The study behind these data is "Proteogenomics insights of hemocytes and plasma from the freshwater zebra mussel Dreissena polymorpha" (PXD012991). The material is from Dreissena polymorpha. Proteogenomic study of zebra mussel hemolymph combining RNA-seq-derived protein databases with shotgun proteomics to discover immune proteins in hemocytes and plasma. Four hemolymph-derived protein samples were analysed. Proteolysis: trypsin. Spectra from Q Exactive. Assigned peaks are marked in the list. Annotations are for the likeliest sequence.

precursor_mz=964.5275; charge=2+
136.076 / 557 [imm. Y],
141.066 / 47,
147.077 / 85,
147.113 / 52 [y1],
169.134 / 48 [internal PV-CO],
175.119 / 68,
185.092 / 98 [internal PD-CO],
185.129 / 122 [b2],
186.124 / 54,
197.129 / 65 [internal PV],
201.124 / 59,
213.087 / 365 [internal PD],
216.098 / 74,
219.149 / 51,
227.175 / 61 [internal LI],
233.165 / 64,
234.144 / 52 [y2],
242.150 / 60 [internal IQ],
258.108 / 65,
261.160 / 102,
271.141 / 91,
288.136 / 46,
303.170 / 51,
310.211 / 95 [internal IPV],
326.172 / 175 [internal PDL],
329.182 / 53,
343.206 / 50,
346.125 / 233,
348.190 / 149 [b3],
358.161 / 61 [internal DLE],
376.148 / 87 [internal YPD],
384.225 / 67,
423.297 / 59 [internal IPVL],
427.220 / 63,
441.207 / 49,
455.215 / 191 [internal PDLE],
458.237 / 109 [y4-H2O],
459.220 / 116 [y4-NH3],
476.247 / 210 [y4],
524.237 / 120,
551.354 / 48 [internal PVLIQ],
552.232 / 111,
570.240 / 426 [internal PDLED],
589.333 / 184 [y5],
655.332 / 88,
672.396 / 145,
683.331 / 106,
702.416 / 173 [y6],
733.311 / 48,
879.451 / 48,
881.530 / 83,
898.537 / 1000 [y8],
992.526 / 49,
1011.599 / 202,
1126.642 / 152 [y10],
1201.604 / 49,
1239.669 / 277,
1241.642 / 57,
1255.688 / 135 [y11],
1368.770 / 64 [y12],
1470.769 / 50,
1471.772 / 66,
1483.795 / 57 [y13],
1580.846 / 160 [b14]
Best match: LAYPDLEDIPVLIQNSK
Confidence in the match: 0.99
Lower-ranked matches: -
Modified residues: none
Chemical formula: C88H142N20O28
Calculated mass: 1927.0302 Da
Mass error: +5.3 ppm
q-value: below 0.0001
Residues the ladder does not order: L1-A2, D8-I9, P10-V11